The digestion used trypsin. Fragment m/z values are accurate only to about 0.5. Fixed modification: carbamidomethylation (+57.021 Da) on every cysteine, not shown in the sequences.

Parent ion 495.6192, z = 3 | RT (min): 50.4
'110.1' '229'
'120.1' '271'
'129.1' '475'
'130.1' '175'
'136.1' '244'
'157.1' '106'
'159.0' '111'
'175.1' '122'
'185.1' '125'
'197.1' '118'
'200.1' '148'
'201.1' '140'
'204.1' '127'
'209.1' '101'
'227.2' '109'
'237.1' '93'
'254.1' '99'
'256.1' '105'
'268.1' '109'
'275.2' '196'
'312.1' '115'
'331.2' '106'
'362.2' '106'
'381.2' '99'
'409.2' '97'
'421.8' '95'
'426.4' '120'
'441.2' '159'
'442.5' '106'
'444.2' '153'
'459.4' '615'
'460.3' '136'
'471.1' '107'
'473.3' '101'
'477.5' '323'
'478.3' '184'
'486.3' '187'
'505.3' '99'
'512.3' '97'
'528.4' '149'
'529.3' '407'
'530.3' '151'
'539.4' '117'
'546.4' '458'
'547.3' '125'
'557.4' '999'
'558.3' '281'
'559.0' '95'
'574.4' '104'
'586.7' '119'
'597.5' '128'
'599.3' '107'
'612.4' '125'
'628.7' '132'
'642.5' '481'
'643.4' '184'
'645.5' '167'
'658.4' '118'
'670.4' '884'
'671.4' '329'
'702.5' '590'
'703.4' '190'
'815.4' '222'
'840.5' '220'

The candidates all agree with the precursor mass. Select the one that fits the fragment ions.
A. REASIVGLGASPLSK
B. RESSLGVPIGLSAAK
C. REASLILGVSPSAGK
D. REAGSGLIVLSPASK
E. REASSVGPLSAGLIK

Option C: REASLILGVSPSAGK.

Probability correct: 99%
Identified fragments: 204.1 [y2], 275.2 [y3], 362.2 [y4], 459.4 [y5], 546.4 [y6], 645.5 [y7], 702.5 [y8], 815.4 [y9], 557.4 [b5], 670.4 [b6], 840.5 [b8], 539.4 [b5-H2O], 642.5 [a6], 129.1 [y1-H2O or a1], 529.3 [y6-NH3 or a5], 460.3 [y5 iso1], 547.3 [y6 iso1], 558.3 [b5 iso1], 671.4 [b6 iso1], 703.4 [y8 iso1]